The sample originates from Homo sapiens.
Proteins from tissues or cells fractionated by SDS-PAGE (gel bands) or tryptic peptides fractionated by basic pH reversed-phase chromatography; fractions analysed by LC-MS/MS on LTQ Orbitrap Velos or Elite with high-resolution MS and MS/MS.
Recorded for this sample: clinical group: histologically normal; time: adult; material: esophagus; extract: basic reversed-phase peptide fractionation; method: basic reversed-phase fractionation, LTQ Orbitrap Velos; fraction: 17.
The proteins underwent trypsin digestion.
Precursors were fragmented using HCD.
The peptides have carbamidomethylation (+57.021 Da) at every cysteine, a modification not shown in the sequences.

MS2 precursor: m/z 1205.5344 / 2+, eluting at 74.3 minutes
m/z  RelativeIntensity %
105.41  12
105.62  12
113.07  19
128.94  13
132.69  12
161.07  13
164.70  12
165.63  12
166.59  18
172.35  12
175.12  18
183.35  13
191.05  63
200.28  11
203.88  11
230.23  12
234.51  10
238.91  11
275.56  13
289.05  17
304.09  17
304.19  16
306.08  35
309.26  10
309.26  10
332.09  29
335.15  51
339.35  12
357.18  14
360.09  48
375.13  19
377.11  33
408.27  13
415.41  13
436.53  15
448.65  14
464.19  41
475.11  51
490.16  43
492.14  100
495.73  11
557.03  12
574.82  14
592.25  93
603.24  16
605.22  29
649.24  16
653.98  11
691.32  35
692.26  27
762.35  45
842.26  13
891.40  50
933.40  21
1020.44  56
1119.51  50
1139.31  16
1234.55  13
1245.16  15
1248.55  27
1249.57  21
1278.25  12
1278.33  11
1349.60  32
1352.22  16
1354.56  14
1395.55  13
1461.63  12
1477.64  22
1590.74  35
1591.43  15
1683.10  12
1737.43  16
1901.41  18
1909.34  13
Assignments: 175.12 is y1, 191.05 is b1, 306.08 is b2, 335.15 is y2, 357.18 is internal-VQE, 377.11 is b3, 464.19 is y3, 492.14 is b4, 592.25 is y4, 605.22 is b5, 691.32 is y5, 692.26 is b6, 762.35 is y6, 891.40 is y7, 933.40 is b8, 1020.44 is y8, 1119.51 is y9, 1248.55 is y10, 1349.60 is y11, 1477.64 is y12, 1590.74 is y13
Sequences that fit:
#1 (+43.01)-M(+15.99)DADLSQLQTEVEEAVQECR (confidence 99%)
Bonds covered: 19 of 19
Precursor neutral mass: 2409.054 Da
Stretches of unproven order: none